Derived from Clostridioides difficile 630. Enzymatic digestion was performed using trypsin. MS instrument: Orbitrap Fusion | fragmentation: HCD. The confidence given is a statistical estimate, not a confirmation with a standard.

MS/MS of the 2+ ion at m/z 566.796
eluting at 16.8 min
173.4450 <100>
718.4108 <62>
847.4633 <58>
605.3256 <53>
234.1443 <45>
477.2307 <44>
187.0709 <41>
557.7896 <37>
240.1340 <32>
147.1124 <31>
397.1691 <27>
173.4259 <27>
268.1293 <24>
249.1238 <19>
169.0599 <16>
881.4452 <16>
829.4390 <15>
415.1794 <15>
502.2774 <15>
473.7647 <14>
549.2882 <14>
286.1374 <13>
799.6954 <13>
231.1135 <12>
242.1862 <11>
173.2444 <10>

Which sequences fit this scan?
EGVEIKNESK (near certain, 99%)

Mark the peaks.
[(147.11, "y1"), (234.14, "y2"), (477.23, "y4"), (605.33, "y5"), (718.41, "y6"), (847.46, "y7"), (473.76, "y8++"), (502.28, "y9++"), (187.07, "b2"), (286.14, "b3"), (415.18, "b4"), (829.44, "y7-H2O"), (169.06, "b2-H2O"), (268.13, "b3-H2O"), (397.17, "b4-H2O"), (881.45, "b8-H2O"), (557.79, "precursor-H2O++"), (242.19, "int IK")]